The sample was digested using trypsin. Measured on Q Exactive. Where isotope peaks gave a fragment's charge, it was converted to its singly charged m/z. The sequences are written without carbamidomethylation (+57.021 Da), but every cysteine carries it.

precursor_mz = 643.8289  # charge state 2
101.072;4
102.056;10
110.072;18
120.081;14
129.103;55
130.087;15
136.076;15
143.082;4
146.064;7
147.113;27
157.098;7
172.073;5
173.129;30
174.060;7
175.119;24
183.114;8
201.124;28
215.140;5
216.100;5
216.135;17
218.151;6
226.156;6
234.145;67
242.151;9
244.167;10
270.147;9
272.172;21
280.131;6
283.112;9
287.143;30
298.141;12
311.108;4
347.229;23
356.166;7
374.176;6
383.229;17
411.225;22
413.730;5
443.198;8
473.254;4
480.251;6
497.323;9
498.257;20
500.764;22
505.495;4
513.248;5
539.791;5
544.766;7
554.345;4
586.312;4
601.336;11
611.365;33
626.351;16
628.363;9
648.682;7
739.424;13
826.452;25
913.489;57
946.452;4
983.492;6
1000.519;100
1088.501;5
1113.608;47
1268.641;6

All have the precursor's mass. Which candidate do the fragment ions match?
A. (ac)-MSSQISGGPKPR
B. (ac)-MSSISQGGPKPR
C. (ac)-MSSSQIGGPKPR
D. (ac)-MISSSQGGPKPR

The answer is (ac)-MISSSQGGPKPR, option D.

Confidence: 0.99
Peaks accounted for: y_1 (175.119) | y_2 (272.172) | y_4 (497.323) | y_5 (554.345) | y_6 (611.365) | y_7 (739.424) | y_8 (826.452) | y_8(2+) (413.730) | y_9 (913.489) | y_10 (1000.519) | y_10(2+) (500.764) | y_11 (1113.608) | b_1 (174.060) | b_2 (287.143) | b_3 (374.176) | y_10-17 (983.492) | b_3-18 (356.166) | b_4-18 (443.198) | a_1 (146.064) | int IS-28 (173.129) | int IS-18 (183.114) | int IS (201.124) | int SQ (216.100) | int PK (226.156) | imm(Q) (101.072)